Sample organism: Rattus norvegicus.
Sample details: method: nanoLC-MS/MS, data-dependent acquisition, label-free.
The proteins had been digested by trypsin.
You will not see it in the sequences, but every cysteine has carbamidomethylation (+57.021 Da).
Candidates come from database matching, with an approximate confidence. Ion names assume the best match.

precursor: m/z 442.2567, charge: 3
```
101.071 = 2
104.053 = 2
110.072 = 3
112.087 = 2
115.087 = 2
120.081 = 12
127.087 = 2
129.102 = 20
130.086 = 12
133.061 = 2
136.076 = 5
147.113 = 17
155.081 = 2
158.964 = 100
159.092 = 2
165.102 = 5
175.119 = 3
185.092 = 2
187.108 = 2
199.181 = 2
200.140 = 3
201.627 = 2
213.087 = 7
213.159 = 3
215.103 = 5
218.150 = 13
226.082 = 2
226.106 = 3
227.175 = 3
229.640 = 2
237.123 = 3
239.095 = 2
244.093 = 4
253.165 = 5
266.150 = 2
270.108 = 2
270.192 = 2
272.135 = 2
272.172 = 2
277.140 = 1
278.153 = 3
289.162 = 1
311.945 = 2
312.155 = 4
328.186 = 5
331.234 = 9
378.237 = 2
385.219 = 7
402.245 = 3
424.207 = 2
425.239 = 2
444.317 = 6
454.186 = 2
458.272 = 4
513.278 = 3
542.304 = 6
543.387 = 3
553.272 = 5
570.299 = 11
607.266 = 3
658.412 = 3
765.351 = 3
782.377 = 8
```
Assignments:
147.11	y1 +K
218.15	y2 +A
331.23	y3 +L
444.32	y4 +L
543.39	y5 +V
658.41	y6 +D
378.24	y7^2 +P
270.19	b2 +LR
385.22	b3 +D
513.28	b4 +Q
570.30	b5 +G
782.38	b7 +PD
129.10	y1-H2O
130.09	y1-NH3
200.14	y2-H2O
253.17	b2-NH3
127.09	b2-NH3^2
553.27	b5-NH3
277.14	b5-NH3^2
765.35	b7-NH3
542.30	a5
270.11	int. GPD
312.16	int. PDV
328.19	int. DVL
425.24	int. PDVL
101.07	imm. Q
112.09	imm. R-NH3
Best candidate: LRDQGPDVLLAK (prob. 99%)
Chemical formula: C58H101N17O18; Monoisotopic mass: 1323.7510 Da; Precursor mass error: -2.1 ppm; Bond coverage: 10 of 11; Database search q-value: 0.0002; From protein: Inter alpha-trypsin inhibitor, heavy chain 4 (Itih4, F7EYF5); Organism: Rattus norvegicus; Order taken from the database: L1-R2